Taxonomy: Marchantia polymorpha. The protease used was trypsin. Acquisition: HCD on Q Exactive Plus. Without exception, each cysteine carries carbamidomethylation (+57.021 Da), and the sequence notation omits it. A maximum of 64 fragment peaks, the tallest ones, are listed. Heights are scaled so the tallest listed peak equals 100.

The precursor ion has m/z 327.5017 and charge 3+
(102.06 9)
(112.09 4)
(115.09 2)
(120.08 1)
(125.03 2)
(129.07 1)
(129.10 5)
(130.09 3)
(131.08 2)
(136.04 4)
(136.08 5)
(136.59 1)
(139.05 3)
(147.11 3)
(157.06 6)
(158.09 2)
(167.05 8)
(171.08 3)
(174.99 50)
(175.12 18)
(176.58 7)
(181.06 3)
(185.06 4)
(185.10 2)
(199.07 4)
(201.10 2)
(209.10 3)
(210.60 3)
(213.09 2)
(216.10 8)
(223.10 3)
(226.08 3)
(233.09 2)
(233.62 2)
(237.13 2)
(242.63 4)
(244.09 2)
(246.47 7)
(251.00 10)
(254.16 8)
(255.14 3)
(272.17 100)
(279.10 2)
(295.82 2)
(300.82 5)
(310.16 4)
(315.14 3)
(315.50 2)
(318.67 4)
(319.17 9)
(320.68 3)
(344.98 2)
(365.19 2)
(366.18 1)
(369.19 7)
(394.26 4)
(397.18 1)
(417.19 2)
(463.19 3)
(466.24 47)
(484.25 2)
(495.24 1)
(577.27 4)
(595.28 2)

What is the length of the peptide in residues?
8 residues long.

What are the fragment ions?
175.12,y1
272.17,y2
136.59,y2^2
484.25,y4
242.63,y4^2
320.68,y5^2
246.47,y6^3
244.09,b2
158.09,y1-NH3
254.16,y2-H2O
255.14,y2-NH3
369.19,y3-H2O
466.24,y4-H2O
233.62,y4-H2O^2
226.08,b2-H2O
577.27,b5-NH3
216.10,a2
213.09,int. PD
102.06,Imm-E
112.09,Imm-R-NH3

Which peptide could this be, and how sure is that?
NEPRPDPR, probability 99%